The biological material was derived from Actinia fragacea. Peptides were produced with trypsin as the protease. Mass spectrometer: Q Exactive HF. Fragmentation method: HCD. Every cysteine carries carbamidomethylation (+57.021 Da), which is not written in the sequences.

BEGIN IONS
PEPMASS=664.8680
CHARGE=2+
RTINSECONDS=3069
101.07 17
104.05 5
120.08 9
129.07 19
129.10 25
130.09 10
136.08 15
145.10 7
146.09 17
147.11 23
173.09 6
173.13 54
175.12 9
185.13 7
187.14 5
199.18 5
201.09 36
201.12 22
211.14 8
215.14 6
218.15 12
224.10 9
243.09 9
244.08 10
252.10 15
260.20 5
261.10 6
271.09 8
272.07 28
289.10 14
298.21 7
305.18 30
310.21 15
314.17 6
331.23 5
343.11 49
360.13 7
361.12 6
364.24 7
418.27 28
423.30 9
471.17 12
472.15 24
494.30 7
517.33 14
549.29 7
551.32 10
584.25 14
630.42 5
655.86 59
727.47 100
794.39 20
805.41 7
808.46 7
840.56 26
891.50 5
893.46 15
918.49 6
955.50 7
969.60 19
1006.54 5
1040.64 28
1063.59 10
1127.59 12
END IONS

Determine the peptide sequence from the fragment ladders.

For the precursor at m/z 664.8680 in charge state 2+, the neutral mass is 1327.721 Da.

y ions: C-terminus first, starting mass water plus a proton (19.018):
y1 147.11: +128.09 = K
y2 218.15: +71.04 = A
y3 305.18: +87.03 = S
y4 418.27: +113.09 = L/I
y5 517.33: +99.06 = V
y6 630.42: +113.09 = L/I
y7 727.47: +97.05 = P
y8 840.56: +113.09 = L/I
y9 969.60: +129.04 = E
y10 1040.64: +71.04 = A
How far from the last y ion to MH+? 288.09 = possibly C(+57.02) + Q

b ladder, starting at 1.007 for a proton, read from the N-terminus:
b2 289.10: +288.09 = possibly C(+57.02) + Q
b3 360.13: +71.03 = A

Together the steps give <288.09>AELPLVLSAK, with each open stretch written as its mass. Each L may be isoleucine.

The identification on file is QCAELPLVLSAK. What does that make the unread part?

288.09 = QC(cam) (calculated 288.089)
The peptide's calculated mass is 1327.717 Da.

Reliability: confident
What each peak is: 147.11 y1 +K, 218.15 y2 +A, 305.18 y3 +S, 418.27 y4 +L, 517.33 y5 +V, 630.42 y6 +L, 727.47 y7 +P, 364.24 y7++, 840.56 y8 +L, 969.60 y9 +E, 1040.64 y10 +A, 289.10 b2 +QC, 360.13 b3 +A, 129.10 y1-H2O, 130.09 y1-NH3, 201.12 y2-NH3, 271.09 b2-H2O, 272.07 b2-NH3, 343.11 b3-NH3, 471.17 b4-H2O, 472.15 b4-NH3, 584.25 b5-H2O, 794.39 b7-H2O, 893.46 b8-H2O, 1006.54 b9-H2O, 101.07 a1, 261.10 a2, 655.86 precursor-H2O++, 173.09 internal-AE-CO, 201.09 internal-AE, 211.14 internal-LP, 310.21 internal-PLV, 314.17 internal-AEL, 361.12 internal-CAE, 423.30 internal-LPLV